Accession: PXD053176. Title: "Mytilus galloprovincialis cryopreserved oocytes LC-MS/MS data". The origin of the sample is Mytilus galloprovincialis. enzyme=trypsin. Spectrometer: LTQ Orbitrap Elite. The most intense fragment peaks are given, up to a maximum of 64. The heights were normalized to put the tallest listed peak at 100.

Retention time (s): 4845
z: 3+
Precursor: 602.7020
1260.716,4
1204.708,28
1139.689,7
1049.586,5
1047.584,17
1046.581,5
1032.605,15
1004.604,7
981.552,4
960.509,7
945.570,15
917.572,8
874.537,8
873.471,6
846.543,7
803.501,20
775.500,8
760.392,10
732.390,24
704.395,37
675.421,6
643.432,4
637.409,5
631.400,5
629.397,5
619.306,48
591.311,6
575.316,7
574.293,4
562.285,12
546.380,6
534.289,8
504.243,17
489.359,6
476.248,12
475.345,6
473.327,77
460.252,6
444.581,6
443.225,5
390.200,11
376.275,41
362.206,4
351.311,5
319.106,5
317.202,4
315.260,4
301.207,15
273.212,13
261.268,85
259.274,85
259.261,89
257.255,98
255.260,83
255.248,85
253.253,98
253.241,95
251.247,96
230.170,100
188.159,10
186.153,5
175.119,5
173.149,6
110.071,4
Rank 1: (tmt)-K(tmt)SEAASVEAVK(tmt)
Confidence: good
Not ruled out: (tmt)-SK(tmt)EAASVEAVK(tmt) [speculative]
PTMs: a TMT 6/10/11-plex tag on the N-terminus, a TMT 6/10/11-plex tag on K1 and a TMT 6/10/11-plex tag on K11 | Precursor mass error: -1.4 ppm | Bonds covered: 8 of 10 | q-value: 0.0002 | From protein: DNA polymerase delta subunit 2 (MGAL_10B021294, A0A8B6C0H5) | Protein positions: 270-280
Explained peaks under the best match:
230.170,cleaved tag
376.275,y1
475.345,y2
546.380,y3
675.421,y4
775.500,a3
803.501,b3
846.543,a4
874.537,b4
945.570,b5
1004.604,a6
1032.605,b6
1260.716,b8